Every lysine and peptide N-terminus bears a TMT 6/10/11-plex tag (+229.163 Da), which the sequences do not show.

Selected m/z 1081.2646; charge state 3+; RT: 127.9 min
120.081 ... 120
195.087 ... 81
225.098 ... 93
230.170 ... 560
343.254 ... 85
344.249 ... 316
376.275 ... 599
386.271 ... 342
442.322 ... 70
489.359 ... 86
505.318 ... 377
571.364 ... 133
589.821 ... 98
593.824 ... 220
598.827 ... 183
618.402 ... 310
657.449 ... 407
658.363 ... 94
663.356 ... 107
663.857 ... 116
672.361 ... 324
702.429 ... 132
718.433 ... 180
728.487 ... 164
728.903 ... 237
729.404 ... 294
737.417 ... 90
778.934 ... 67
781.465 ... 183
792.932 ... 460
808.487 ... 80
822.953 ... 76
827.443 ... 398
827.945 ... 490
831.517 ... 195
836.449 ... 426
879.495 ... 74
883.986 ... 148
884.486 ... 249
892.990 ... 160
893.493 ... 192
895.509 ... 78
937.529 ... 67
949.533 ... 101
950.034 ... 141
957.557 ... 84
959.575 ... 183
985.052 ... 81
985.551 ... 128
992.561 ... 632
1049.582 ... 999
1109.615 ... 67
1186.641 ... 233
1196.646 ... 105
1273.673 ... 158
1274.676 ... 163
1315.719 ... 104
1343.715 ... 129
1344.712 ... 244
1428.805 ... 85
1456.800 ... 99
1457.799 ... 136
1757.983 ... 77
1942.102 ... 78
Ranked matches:
#1 RPPVEETASFLQSLIASHGPNYLEK | very high
PTMs: only the fixed ones | Formula: C141[13C]8H235N35[15N]2O43 | Calculated mass: 3240.7549 Da | Precursor error: +5.3 ppm | Explained intensity: 80% | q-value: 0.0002
Fragment annotation: 120.081 (immonium F) | 195.087 (internal HG) | 225.098 (internal SH) | 230.170 (cleaved tag) | 376.275 (y1) | 386.271 (b1) | 505.318 (y2) | 589.821 (b9-H2O(2+)) | 593.824 (y8(2+)) | 598.827 (b9(2+)) | 618.402 (y3) | 663.356 (b10-H2O(2+)) | 663.857 (b10-H2O(2+) M+1) | 672.361 (b10(2+)) | 728.903 (b11(2+)) | 729.404 (y11(2+)) | 781.465 (y4) | 792.932 (b12(2+)) | 808.487 (b5) | 827.443 (b13-H2O(2+)) | 827.945 (b13-H2O(2+) M+1) | 836.449 (b13(2+)) | 883.986 (b14-H2O(2+)) | 884.486 (b14-H2O(2+) M+1) | 892.990 (b14(2+)) | 893.493 (y14(2+)) | 895.509 (y5) | 937.529 (b6) | 949.533 (b15(2+)) | 950.034 (y15(2+)) | 985.052 (b16(2+)) | 985.551 (b16(2+) M+1) | 992.561 (y6) | 1049.582 (y7) | 1109.615 (b8) | 1186.641 (y8) | 1196.646 (b9) | 1273.673 (y9) | 1274.676 (y9 M+1) | 1315.719 (a10) | 1343.715 (b10) | 1344.712 (y10) | 1428.805 (a11) | 1456.800 (b11) | 1457.799 (y11)

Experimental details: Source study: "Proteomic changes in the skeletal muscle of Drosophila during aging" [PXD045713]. Sample organism: Drosophila melanogaster. Experimental condition: run type: fraction series; strain: w1118; material: thorax (skeletal muscle), male; mixed conditions: age 1 week and 8 weeks; fraction: 13. Cleavage enzyme: trypsin. Mass spectrometer: Orbitrap Fusion. Fragmentation method: HCD.